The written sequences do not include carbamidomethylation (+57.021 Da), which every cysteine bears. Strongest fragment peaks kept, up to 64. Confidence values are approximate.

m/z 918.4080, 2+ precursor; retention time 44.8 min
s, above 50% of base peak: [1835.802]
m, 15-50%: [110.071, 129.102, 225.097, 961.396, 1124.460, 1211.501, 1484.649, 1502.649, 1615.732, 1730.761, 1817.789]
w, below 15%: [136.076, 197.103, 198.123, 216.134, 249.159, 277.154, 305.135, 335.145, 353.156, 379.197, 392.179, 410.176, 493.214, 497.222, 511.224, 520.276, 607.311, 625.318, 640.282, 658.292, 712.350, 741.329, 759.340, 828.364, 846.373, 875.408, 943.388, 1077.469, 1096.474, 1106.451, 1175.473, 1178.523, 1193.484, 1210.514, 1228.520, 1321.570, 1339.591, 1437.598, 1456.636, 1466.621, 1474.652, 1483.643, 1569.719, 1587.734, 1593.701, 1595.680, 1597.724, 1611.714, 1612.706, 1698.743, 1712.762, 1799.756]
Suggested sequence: HSQGTFTSDYSKYLDS, probability 0.99
Elemental formula: C80H114N20O30
Mass error: +0.3 ppm
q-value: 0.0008
Assigned peaks: 110.071 [Imm-H], 136.076 [Imm-Y], 197.103 [a2], 198.123 [int SK-H2O], 216.134 [int SK], 225.097 [b2], 249.159 [int YL-CO], 277.154 [int YL], 335.145 [b3-H2O], 353.156 [b3], 379.197 [int YSK], 392.179 [int YLD], 410.176 [b4], 493.214 [b5-H2O], 497.222 [y4], 511.224 [b5], 520.276 [int KYLD], 607.311 [y5-H2O], 625.318 [y5], 640.282 [b6-H2O], 658.292 [b6], 712.350 [y6], 741.329 [b7-H2O], 759.340 [b7], 828.364 [b8-H2O], 846.373 [b8], 875.408 [y7], 943.388 [b9-H2O], 961.396 [b9], 1077.469 [y9], 1096.474 [a10], 1106.451 [b10-H2O], 1124.460 [b10], 1178.523 [y10], 1193.484 [b11-H2O], 1211.501 [b11], 1321.570 [b12-H2O], 1339.591 [b12], 1466.621 [y13-NH3], 1474.652 [a13], 1483.643 [y13], 1484.649 [b13-H2O], 1502.649 [b13], 1587.734 [a14], 1593.701 [y14-H2O], 1597.724 [b14-H2O], 1611.714 [y14], 1612.706 [y14 isotope], 1615.732 [b14], 1698.743 [y15], 1712.762 [b15-H2O], 1730.761 [b15], 1835.802 [p]

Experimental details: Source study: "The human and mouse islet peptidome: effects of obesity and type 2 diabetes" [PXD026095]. The study covers Homo sapiens and Mus musculus. Protease digestion: not performed. The mass spectrometer used for acquisition was Q Exactive.